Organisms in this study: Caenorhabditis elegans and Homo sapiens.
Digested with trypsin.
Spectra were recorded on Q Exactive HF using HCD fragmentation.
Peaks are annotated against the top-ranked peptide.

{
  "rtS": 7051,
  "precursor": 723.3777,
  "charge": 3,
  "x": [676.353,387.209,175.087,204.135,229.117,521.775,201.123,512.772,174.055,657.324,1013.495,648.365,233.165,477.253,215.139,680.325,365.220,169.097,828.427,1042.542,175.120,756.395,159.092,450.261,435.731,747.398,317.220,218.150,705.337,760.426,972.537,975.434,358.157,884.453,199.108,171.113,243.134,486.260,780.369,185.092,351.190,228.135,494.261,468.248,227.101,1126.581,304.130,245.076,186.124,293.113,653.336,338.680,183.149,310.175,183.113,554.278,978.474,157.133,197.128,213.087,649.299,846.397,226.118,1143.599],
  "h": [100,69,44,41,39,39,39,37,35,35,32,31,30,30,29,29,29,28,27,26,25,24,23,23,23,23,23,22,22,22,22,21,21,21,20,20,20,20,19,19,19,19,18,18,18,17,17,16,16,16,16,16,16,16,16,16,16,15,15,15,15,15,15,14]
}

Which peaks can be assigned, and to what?
- 218.150: y2 +AK
- 365.220: y3 +F
- 183.113: y3(2+)
- 494.261: y4 +E
- 657.324: y5 +Y
- 756.395: y6 +V
- 884.453: y7 +Q
- 1013.495: y8 +E
- 1126.581: y9 +I
- 351.190: b3 +GHR
- 450.261: b4 +V
- 676.353: b6 +PE
- 338.680: b6(2+)
- 387.209: b7(2+) +P
- 435.731: b8(2+) +P
- 486.260: b9(2+) +T
- 1042.542: b10 +A
- 521.775: b10(2+)
- 201.123: y2-NH3
- 477.253: b9-H2O(2+)
- 512.772: b10-H2O(2+)
- 747.398: b14-H2O(2+)
- 171.113: int PT-CO
- 197.128: int VP
- 199.108: int PT
- 215.139: int IE-CO
- 227.101: int PE
- 228.135: int QV
- 243.134: int IE
- 293.113: int YE

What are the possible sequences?
#1 GHRVPEPPTAIEQVYEFAK (99%)

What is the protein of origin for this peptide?
Thioredoxin domain-containing protein (CELE_D2092.4, P91194, Caenorhabditis elegans), residues 300 to 318.

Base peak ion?
Identity of m/z 676.353: b6 - the first 6 residues (GHRVPE), charge 1+.

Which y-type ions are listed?
y2, y3, y4, y5, y6, y7, y8 and y9.